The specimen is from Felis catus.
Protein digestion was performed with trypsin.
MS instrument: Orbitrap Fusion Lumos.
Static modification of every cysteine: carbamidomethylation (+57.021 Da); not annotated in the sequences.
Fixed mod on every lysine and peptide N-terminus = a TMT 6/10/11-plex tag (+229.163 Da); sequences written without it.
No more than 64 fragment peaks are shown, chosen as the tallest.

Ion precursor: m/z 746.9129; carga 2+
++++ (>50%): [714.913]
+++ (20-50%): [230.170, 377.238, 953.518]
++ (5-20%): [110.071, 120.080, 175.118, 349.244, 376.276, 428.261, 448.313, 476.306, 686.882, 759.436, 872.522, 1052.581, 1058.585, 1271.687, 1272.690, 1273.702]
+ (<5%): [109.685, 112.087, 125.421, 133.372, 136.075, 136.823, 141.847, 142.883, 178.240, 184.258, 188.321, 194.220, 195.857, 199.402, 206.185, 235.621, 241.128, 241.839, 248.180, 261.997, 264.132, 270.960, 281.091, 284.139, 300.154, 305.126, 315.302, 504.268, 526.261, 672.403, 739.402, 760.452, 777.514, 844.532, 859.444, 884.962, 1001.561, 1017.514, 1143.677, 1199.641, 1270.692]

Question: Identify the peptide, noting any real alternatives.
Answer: FVPWIEGIM[Oxidation]R - confident, 99%

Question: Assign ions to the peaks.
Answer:
imm. R-NH3	112.087
imm. F	120.080
y1	175.118
intact tag	230.170
internal-IEG	300.154
y2-NH3	305.126
a1	349.244
b1	377.238
y4-CH4SO	428.261
a2	448.313
b2	476.306
internal-PWIE	526.261
p-CH4SO++	714.913
b4	759.436
a5	844.532
b5	872.522
y8-CH4SO	953.518
b6	1001.561
y8	1017.514
y9-CH4SO	1052.581
b7	1058.585

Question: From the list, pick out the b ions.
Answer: b1, b2, b4, b5, b6 and b7.

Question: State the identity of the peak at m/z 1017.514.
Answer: The ion y8 accounts for m/z 1017.514: the last 8 residues (PWIEGIMR), charge 1+.

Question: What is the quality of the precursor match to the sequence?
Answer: The error is +0.1 ppm, given a calculated m/z of 746.9128.